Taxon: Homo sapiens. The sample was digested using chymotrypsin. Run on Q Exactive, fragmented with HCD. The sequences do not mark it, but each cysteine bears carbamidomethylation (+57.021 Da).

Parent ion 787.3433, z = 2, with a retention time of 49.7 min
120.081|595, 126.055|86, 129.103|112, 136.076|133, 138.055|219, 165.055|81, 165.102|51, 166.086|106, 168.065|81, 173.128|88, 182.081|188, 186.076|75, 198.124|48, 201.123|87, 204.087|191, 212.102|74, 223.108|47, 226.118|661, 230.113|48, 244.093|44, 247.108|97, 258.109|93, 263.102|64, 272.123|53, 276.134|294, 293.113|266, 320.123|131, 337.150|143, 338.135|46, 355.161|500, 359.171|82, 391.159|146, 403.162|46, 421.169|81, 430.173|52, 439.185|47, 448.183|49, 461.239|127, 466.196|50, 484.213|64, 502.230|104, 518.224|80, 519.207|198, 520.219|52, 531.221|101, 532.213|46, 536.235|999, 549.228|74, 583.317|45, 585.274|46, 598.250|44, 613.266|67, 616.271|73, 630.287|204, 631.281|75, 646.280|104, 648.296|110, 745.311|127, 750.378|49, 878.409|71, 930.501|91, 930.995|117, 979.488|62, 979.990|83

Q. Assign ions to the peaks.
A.
120.081,immonium F
136.076,immonium Y
173.128,int. TV-CO
182.081,y1
198.124,int. QP-CO
201.123,int. TV
212.102,int. QT-H2O
226.118,int. QP
230.113,int. QT
244.093,int. DQ
258.109,int. QE
263.102,int. DF
276.134,int. FQ
293.113,y2-H2O
320.123,b3
337.150,int. PQE-H2O
355.161,int. PQE
391.159,int. DFQ
421.169,y3-H2O
430.173,b4-H2O
439.185,y3
448.183,b4
518.224,y4-H2O
519.207,y4-NH3
531.221,b5-H2O
536.235,y4
549.228,b5
630.287,b6-H2O
646.280,y5-H2O
648.296,b6

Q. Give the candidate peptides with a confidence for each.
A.
#1 GDFQTVFDQPQEY | 99%

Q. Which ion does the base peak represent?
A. Assignment for m/z 536.235: y4, i.e. the last 4 residues (PQEY), charge 1+.

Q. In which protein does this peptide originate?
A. DnaJ homolog subfamily A member 3, mitochondrial (DNAJA3, Q96EY1), residues 199 to 211.

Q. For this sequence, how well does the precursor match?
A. The calculated value is m/z 787.3439, and the resulting error is -0.8 ppm.

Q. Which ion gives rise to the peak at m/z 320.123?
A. m/z 320.123 represents b3, namely the first 3 residues (GDF), charge 1+.